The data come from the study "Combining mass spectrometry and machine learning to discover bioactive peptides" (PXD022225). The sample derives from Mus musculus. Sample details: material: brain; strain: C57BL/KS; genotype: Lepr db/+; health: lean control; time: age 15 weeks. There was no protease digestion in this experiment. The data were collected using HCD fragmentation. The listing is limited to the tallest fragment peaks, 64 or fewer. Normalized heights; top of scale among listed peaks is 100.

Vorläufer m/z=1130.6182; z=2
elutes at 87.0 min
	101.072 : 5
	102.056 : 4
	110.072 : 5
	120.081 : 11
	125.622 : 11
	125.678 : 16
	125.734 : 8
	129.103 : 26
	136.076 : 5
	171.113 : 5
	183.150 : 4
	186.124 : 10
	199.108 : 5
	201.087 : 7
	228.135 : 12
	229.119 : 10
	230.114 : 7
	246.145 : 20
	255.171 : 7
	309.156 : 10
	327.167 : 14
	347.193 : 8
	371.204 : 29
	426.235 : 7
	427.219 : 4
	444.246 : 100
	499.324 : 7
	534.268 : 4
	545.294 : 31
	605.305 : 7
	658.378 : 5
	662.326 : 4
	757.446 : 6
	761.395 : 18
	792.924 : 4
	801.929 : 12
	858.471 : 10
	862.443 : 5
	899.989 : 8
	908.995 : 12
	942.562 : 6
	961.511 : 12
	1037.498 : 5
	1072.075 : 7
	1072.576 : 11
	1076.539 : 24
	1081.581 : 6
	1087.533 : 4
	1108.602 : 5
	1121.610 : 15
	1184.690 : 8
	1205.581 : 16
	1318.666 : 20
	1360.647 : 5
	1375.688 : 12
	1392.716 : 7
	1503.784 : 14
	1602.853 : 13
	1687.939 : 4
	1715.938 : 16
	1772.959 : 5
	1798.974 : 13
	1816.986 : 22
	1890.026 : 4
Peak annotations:
ion	m/z
y2 +QV	246.15
y3 +T	347.19
y4 +P	444.25
y5 +T	545.29
y6 +L	658.38
y7 +V	757.45
y9 +GK	942.56
y11 +EL	1184.69
y18	1890.03
b3 +RVD	371.20
b4 +Y	534.27
b5 +A	605.31
b6 +G	662.33
b7 +V	761.40
b8 +T	862.44
b9 +V	961.51
b10 +D	1076.54
b11 +E	1205.58
b12 +L	1318.67
b13 +G	1375.69
b14 +K	1503.78
b15 +V	1602.85
b15^2	801.93
b16 +L	1715.94
b16^2	858.47
b17 +T	1816.99
b17^2	909.00
b20^2 +PTQ	1072.08
y2-H2O	228.14
y2-NH3	229.12
y4-H2O	426.24
y4-NH3	427.22
b15-H2O^2	792.92
b17-H2O	1798.97
b17-H2O^2	899.99
a16	1687.94
precursor-H2O^2	1121.61
int LG	171.11
int GK	186.12
int TP	199.11
int TQ	230.11
int PTQ-H2O	309.16
int PTQ	327.17
Q immonium	101.07
E immonium	102.06
Y immonium	136.08
b20^2 M+1	1072.58
Match: RVDYAGVTVDELGKVLTPTQV
Estimated confidence: very strong
Chemical formula: C100H166N26O33 | Bonds covered: 18 of 20 | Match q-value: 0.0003 | Species: Mus musculus | Order not fixed by the main ion series: R1-D3